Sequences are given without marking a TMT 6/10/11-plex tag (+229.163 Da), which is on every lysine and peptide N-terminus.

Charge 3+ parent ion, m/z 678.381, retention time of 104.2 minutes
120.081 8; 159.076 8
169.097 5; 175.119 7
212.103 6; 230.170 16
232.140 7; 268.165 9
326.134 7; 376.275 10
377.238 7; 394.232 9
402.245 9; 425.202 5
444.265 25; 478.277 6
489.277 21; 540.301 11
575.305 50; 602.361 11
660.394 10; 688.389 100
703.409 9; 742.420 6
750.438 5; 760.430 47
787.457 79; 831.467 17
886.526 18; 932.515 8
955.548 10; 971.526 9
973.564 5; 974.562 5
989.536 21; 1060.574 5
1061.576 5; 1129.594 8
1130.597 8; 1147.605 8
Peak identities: [(688.389, "b4"), (787.457, "b5"), (575.305, "b3"), (760.430, "y8"), (444.265, "b2"), (989.536, "y11"), (489.277, "y5"), (886.526, "b6"), (831.467, "y9"), (230.170, "cleaved tag"), (602.361, "y6"), (660.394, "a4"), (955.548, "b7-18"), (703.409, "y7"), (971.526, "y11-18"), (402.245, "y4"), (1147.605, "y13"), (932.515, "y10"), (1130.597, "y13-18 13C"), (159.076, "int. SA"), (1129.594, "y13-18"), (232.140, "y2"), (175.119, "y1"), (742.420, "y8-18"), (1061.576, "y12 13C"), (974.562, "b7 13C"), (1060.574, "y12"), (973.564, "b7")]
Possible peptides:
1. VDMIVVSAGTAGTISGIGR [99%]
Formula: C84[13C]4H154N23[15N]O28S | Explained intensity: 86% | Bond coverage: 16 of 18 | Source protein: Cystathionine beta-synthase (Cbs, Q9VRD9) | Species: Drosophila melanogaster | Observed mass: 2032.121 Da | Order not shown by the fragments: V1-D2, G16-I17

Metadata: The sample comes from Drosophila melanogaster. Sample details: run type: fraction series; strain: w1118; material: thorax (skeletal muscle), male; mixed conditions: age 1 week and 8 weeks; fraction: 7. Proteolytic enzyme: trypsin. Recorded with HCD fragmentation (instrument: Orbitrap Fusion).